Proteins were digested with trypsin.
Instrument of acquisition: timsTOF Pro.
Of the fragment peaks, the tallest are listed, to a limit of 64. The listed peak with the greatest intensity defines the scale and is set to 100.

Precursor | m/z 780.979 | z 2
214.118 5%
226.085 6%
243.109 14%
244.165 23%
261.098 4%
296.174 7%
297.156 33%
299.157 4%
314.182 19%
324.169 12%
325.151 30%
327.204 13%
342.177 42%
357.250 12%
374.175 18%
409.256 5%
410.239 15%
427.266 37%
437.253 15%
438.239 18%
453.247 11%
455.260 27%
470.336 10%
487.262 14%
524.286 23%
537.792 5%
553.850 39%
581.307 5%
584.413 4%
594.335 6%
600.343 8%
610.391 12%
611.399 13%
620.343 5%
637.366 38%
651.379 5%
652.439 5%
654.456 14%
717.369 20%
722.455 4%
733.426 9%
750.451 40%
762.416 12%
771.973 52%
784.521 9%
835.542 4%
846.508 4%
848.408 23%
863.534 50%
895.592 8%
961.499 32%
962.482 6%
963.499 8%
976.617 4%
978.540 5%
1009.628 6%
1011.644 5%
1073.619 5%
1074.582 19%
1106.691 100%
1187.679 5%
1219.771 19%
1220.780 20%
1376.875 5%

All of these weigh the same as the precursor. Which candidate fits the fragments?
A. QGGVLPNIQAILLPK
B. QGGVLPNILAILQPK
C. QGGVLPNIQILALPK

(A)
Looking at matched b and y ions, we get 14 for A, 10 for B and 12 for C.

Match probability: 0.99
Fragment annotation: int. GGV at 214.118; b3-NH3 at 226.085; b3 at 243.109; y2 at 244.165; a4 at 314.182; b4-H2O at 324.169; b4-NH3 at 325.151; int. GGVL at 327.204; b4 at 342.177; y3 at 357.250; a5 at 427.266; b5-H2O at 437.253; b5-NH3 at 438.239; int. PNIQ at 453.247; b5 at 455.260; y4 at 470.336; int. PNIQA at 524.286; y10++ at 553.850; y11++ at 610.391; int. PNIQAI at 637.366; y6 at 654.456; b8-NH3 at 762.416; precursor-H2O++ at 771.973; y8 at 895.592; b10-NH3 at 961.499; b10 at 978.540; y9 at 1009.628; b11-H2O at 1073.619; b11-NH3 at 1074.582; y10 at 1106.691; b12-NH3 at 1187.679; y11 at 1219.771; y11 iso1 at 1220.780